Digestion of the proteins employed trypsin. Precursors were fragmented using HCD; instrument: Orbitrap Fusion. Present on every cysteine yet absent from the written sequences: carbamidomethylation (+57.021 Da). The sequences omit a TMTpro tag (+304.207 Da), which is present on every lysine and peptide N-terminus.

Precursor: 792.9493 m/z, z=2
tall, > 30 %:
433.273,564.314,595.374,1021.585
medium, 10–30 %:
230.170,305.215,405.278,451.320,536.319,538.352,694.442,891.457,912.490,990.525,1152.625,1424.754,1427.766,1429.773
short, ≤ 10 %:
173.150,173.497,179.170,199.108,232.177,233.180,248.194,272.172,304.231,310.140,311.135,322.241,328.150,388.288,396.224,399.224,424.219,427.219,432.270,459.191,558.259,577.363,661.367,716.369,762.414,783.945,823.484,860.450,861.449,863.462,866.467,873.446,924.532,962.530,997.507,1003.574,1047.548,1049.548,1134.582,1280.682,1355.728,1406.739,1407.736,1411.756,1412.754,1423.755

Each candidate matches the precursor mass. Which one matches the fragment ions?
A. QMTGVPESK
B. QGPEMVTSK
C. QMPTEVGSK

The answer is QMPTEVGSK, option C. Tally of matched b and y ions: 8 for A, 6 for B and 16 for C.

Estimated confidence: secure
Fragment matches: 451.320 = y1, 538.352 = y2, 595.374 = y3, 694.442 = y4, 823.484 = y5, 924.532 = y6, 1021.585 = y7, 1152.625 = y8, 433.273 = b1, 564.314 = b2, 661.367 = b3, 762.414 = b4, 891.457 = b5, 990.525 = b6, 1047.548 = b7, 1134.582 = b8, 577.363 = y3-H2O, 1003.574 = y7-H2O, 873.446 = b5-H2O, 405.278 = a1, 536.319 = a2, 863.462 = a5, 962.530 = a6, 783.945 = precursor-H2O(2+), 199.108 = int PT, 310.140 = int PTE-H2O, 328.150 = int PTE, 427.219 = int PTEV, 459.191 = int MPTE, 305.215 = whole tag